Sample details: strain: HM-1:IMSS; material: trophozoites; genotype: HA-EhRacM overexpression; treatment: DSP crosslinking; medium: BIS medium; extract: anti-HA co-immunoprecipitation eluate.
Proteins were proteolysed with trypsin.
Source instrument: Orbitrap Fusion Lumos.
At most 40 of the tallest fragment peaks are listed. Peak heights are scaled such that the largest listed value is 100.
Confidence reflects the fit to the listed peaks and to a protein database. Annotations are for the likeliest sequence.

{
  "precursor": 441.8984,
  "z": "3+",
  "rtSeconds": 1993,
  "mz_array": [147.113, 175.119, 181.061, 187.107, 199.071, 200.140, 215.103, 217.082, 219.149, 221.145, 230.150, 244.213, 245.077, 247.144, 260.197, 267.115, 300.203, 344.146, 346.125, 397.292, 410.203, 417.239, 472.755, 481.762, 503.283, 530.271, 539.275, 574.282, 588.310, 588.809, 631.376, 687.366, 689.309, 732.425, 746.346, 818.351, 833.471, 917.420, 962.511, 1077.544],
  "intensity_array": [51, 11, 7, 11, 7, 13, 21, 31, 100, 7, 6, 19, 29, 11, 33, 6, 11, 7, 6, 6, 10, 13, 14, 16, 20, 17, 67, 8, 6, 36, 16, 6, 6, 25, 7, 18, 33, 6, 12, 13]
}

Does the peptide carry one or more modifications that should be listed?
No reportable modification.

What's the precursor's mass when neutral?
1322.673 Da, from (m/z − 1.00728) × 3.

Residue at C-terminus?
Lysine (K).

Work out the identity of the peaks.
147.11 = y1, 187.11 = internal VD-CO, 215.10 = internal VD, 217.08 = internal DE-CO, 219.15 = a2, 230.15 = internal TK, 245.08 = internal DE, 247.14 = b2, 260.20 = y2, 344.15 = internal VDE, 346.13 = internal DET, 417.24 = y7++, 472.76 = y8-H2O++, 481.76 = y8++, 503.28 = y4, 530.27 = y9-H2O++, 539.28 = y9++, 588.81 = y10++, 631.38 = y5, 732.43 = y6, 833.47 = y7, 962.51 = y8, 1077.54 = y9

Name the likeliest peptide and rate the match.
FVDETTKNELK
Estimated confidence: confident, 99%
Runners-up: nothing close